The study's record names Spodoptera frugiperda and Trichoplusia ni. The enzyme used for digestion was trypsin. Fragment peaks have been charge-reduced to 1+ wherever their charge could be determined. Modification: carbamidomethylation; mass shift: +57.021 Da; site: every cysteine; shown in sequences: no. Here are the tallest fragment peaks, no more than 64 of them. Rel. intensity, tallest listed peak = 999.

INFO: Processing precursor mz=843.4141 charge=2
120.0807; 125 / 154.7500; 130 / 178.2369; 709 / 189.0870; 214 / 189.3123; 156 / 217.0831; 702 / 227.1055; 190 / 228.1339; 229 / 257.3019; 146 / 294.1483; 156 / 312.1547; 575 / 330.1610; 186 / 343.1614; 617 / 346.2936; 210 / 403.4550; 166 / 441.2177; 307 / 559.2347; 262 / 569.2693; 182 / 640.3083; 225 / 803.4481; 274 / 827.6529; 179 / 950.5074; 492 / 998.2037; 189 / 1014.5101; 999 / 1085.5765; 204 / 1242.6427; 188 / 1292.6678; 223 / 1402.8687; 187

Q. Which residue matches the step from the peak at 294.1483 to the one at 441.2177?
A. The gap is 147.0694, which matches phenylalanine (F), residue mass 147.0684.

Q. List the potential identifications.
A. DTLNDIFNLAQFM[+15.9949]K (0.99)

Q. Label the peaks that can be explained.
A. 120.0807 [imm F], 189.0870 [a2], 217.0831 [b2], 228.1339 [internal LN], 294.1483 [y2], 312.1547 [b3-H2O], 330.1610 [b3], 343.1614 [internal LND], 441.2177 [y3], 559.2347 [b5], 569.2693 [y4], 640.3083 [y5], 950.5074 [y8-CH4SO], 1014.5101 [y8], 1242.6427 [y10], 1292.6678 [y11-CH4SO]

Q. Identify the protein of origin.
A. Beta-galactosidase (LOC113504558, A0A7E5WQU6, Trichoplusia ni), residues 2621 to 2634.